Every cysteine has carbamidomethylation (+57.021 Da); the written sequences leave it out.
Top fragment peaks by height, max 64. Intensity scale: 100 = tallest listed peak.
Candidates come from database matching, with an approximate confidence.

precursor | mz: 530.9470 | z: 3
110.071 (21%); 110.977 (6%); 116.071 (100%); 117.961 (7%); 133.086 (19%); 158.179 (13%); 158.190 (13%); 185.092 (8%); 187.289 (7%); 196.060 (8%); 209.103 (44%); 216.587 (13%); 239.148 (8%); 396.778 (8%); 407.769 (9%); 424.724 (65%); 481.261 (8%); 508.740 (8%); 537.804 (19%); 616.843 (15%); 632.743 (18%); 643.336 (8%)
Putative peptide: HAFEIIHLLTGENP
Match probability: 0.85
Monoisotopic mass: 1589.8202 Da
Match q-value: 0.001
Protein's organism: Homo sapiens
Stretches of unproven order: H1-A2, F3-H7, T10-G11, E12-N13
Matched peaks:
  110.07 imm. H
  116.07 y1
  209.10 b2
  424.72 b7²⁺
  481.26 b8²⁺
  537.80 b9²⁺
  616.84 b11²⁺

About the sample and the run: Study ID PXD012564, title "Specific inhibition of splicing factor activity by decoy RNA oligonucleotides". Sample: Homo sapiens. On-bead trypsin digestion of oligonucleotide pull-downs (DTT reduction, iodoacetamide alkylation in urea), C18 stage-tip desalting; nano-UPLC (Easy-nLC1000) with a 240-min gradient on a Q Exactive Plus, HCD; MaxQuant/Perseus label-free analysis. Sample conditions: strain: HEK293; material: nuclear extract; extract: biotinylated RNA oligonucleotide pull-down. Protease used: trypsin. Fragment peaks have been charge-reduced to 1+ wherever their charge could be determined.